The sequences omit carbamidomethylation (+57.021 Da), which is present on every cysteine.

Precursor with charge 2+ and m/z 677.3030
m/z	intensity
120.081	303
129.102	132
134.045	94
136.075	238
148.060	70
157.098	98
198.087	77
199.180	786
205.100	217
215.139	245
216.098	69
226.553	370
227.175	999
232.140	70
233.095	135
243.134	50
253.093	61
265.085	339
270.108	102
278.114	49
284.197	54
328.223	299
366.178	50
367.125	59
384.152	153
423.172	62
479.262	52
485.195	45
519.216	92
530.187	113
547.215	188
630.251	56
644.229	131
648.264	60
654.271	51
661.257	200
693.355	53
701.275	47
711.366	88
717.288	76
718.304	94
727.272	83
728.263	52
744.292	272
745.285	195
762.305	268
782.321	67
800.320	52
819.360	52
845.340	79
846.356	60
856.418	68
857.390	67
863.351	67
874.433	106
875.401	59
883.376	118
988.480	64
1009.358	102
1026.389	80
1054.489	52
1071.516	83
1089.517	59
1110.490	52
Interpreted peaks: 134.045 y1 +D | 265.085 y2 +M | 1026.389 y9 | 227.175 b2 +IL | 328.223 b3 +T | 711.366 b7 | 874.433 b8 +Y | 988.480 b9 +N | 1089.517 b10 +T | 1009.358 y9-NH3 | 693.355 b7-H2O | 856.418 b8-H2O | 1071.516 b10-H2O | 199.180 a2 | 198.087 internal NT-H2O | 205.100 internal TM-CO | 215.139 internal LT | 216.098 internal NT | 233.095 internal TM | 270.108 internal PGD | 278.114 internal NY | 384.152 internal PGDN | 547.215 internal PGDNY | 661.257 internal PGDNYN | 136.075 Imm-Y
Candidate: ILTPGDNYNTMD
Match confidence: 99%
Elemental formula: C57H88N14O22S; Calculated mass: 1352.5918 Da; Protein: Maltose-binding periplasmic protein (Ferpe_0984, H9UC51); Protein's organism: Fervidobacterium pennivorans; Measured neutral mass: 1352.591 Da

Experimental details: This one is from Fervidobacterium pennivorans DSM 9078. The sample: strain: DSM 9078; genome: CP003260. Protease for the digest: trypsin. MS/MS acquired on Orbitrap Exploris 480.